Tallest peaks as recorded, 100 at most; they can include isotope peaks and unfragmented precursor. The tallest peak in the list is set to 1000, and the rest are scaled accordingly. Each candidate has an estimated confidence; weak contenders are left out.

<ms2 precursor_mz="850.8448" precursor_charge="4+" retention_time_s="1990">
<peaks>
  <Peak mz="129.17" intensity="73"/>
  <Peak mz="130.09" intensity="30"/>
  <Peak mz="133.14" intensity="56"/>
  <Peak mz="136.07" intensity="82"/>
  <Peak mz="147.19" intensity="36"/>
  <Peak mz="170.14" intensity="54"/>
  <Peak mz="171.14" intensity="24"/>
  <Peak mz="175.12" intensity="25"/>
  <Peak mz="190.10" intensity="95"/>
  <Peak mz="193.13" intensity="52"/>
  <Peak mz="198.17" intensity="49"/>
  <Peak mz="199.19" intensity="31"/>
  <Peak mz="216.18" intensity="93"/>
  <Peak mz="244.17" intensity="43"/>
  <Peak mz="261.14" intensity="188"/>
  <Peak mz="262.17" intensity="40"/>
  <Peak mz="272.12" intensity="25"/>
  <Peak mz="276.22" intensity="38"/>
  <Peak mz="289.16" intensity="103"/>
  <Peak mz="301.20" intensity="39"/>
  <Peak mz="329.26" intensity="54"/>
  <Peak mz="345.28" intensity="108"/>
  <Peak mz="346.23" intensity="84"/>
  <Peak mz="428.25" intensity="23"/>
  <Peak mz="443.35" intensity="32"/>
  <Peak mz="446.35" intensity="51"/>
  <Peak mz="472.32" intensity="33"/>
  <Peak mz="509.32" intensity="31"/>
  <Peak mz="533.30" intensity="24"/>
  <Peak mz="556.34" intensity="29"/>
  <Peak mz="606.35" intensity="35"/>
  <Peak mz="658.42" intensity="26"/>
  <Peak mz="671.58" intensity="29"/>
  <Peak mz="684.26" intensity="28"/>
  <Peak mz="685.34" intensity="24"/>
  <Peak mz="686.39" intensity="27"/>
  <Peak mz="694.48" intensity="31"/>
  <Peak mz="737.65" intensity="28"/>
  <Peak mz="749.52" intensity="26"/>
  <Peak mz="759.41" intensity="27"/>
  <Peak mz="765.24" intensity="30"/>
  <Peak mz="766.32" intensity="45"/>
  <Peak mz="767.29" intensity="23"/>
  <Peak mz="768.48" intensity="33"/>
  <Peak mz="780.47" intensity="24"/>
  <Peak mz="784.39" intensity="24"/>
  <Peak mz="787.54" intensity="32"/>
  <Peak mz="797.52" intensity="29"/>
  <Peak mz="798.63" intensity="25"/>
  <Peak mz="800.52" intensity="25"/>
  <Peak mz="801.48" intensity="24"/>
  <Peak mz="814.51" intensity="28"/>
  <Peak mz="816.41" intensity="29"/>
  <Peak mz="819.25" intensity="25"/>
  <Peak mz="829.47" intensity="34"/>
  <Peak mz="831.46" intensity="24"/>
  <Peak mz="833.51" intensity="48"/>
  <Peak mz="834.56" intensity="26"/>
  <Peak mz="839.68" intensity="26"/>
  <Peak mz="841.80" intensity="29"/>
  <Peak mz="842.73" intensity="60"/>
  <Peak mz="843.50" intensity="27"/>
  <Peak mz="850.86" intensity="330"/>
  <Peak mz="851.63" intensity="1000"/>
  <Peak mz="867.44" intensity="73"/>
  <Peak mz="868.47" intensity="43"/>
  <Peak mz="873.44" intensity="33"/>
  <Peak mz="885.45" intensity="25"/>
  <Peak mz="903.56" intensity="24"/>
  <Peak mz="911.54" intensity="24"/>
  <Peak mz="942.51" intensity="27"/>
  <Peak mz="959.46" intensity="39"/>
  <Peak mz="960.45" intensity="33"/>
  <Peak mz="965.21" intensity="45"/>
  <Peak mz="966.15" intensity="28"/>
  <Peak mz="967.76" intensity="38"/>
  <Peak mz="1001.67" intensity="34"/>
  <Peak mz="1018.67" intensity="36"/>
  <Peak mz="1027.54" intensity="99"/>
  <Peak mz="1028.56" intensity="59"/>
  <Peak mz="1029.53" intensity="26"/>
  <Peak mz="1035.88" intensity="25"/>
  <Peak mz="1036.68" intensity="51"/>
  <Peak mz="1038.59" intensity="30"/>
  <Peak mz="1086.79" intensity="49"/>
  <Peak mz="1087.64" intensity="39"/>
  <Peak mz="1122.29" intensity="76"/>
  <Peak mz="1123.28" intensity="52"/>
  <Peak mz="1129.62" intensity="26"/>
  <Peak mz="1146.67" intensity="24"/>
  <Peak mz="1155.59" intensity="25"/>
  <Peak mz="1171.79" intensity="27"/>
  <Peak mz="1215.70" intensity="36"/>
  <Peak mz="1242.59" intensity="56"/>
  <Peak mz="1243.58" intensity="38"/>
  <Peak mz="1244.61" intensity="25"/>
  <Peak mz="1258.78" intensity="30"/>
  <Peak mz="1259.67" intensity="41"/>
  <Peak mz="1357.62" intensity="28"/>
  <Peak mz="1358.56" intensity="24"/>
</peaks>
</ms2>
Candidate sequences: {"[Carbamidomethyl]-C[Carbamidomethyl]AGYC[Carbamidomethyl]DTSSVATHGDKLYDSQC[Carbamidomethyl]TC[Carbamidomethyl]C[Carbamidomethyl]TPTK": "moderate"}
Interpreted peaks: y1 (147.19); y3 (345.28); y4 (446.35); y5 (606.35); y7 (867.44); y8 (1027.54); y9 (1155.59); y10 (1242.59); y11 (1357.62); y16²⁺ (967.76); y18²⁺ (1086.79); y19²⁺ (1122.29); y20²⁺ (1171.79); b2 (289.16); b4 (509.32); b6 (784.39); b7 (885.45); y1-H2O (129.17); a1 (190.10); a2 (261.14); immonium Y (136.07); y7 iso1 (868.47); y8 iso1 (1028.56); y10 iso1 (1243.58); y11 iso1 (1358.56)

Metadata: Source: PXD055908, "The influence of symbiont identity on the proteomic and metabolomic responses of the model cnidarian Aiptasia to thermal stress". Taxonomy: Exaiptasia diaphana. Sample conditions: material: host tissue fraction (symbionts removed). Digestion: trypsin. Instrument: Orbitrap Fusion Lumos (fragmentation by HCD). Fragments were measured at unit resolution, so match them within 0.5 m/z.